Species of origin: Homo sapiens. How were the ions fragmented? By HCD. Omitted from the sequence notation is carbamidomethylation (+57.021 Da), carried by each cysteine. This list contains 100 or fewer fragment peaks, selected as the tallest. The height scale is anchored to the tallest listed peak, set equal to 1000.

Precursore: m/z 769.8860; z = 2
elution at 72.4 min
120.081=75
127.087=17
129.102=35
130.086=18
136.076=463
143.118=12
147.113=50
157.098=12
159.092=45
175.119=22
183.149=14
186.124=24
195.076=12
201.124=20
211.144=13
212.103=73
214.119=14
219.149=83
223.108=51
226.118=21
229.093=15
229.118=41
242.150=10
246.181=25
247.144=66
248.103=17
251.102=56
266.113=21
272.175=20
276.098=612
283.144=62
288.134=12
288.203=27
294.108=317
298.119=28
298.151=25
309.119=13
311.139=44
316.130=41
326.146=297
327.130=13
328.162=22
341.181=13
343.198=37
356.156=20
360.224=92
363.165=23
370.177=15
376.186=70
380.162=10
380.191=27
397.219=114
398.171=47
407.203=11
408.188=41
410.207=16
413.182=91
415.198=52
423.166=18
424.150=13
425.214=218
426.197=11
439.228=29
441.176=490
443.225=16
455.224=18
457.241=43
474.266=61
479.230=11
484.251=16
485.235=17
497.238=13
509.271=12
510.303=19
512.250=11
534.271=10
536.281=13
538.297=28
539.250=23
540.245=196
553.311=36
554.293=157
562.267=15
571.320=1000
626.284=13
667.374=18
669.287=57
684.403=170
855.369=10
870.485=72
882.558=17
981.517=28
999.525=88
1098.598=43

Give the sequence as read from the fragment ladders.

A neutral mass of 1537.757 Da follows from the precursor at m/z 769.8860 with charge 2+.

In the y series, reading runs from the C-terminus and begins at water plus a proton (19.018):
y1 147.113: +128.095 = K
y2 246.181: +99.068 = V
y3 360.224: +114.043 = N
y4 474.266: +114.042 = N
y5 571.320: +97.054 = P
y6 684.403: +113.083 = L/I
y7 870.485: +186.082 = W
y8 999.525: +129.040 = E
y9 1098.598: +99.073 = V
Intact peptide (MH+) less the final y ion: 440.17 = an unresolved gap

Reading the b ions from the N-terminus, with a proton (1.007) as the start:
b ion 294.108: +293.101 = an unresolved gap
b ion 441.176: +147.068 = F
b ion 540.245: +99.069 = V
b ion 669.287: +129.042 = E
b ion 855.369: +186.082 = W

Together the steps give (293.101 Da)FVEWLPNNVK, with each open stretch written as its mass. Read L as L or I.

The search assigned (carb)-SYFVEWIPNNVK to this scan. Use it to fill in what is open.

- (carb)-SY: calculated 293.101, observed 293.101
Whole peptide: calculated 1537.757 Da, measured 1537.757.

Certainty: 99%
Marked peaks: 571.320 y(5), 276.098 b(2)-H2O, 441.176 b(3), 136.076 imm(Y), 294.108 b(2), 326.146 int(PNN), 425.214 int(PNNV), 540.245 b(4), 684.403 y(6), 554.293 y(5)-NH3, 360.224 y(3), 413.182 a(3), 999.525 y(8), 219.149 int(FV-CO), 120.081 imm(F), 212.103 int(PN), 870.485 y(7), 376.186 int(FVE), 247.144 int(FV), 283.144 int(YF-CO), 474.266 y(4), 669.287 b(5), 415.198 int(VEW), 147.113 y(1), 159.092 imm(W), 311.139 int(YF), 457.241 y(4)-NH3, 1098.598 y(9), 229.118 int(VE), 316.130 int(EW), 343.198 y(3)-NH3, 129.102 y(1)-H2O, 439.228 int(IPNN), 298.119 int(EW-H2O), 981.517 y(8)-H2O, 246.181 y(2), 186.124 int(NV-CO), 539.250 int(YFVE), 328.162 int(NNV), 266.113 a(2), 201.124 int(VE-CO), 667.374 y(6)-NH3, 130.086 y(1)-NH3, 423.166 b(3)-H2O, 410.207 int(YFV), 229.093 int(NN), 562.267 int(FVEW), 214.119 int(NV), 183.149 int(IP-CO), 211.144 int(IP), 288.134 int(EW-CO), 512.250 a(4), 855.369 b(6)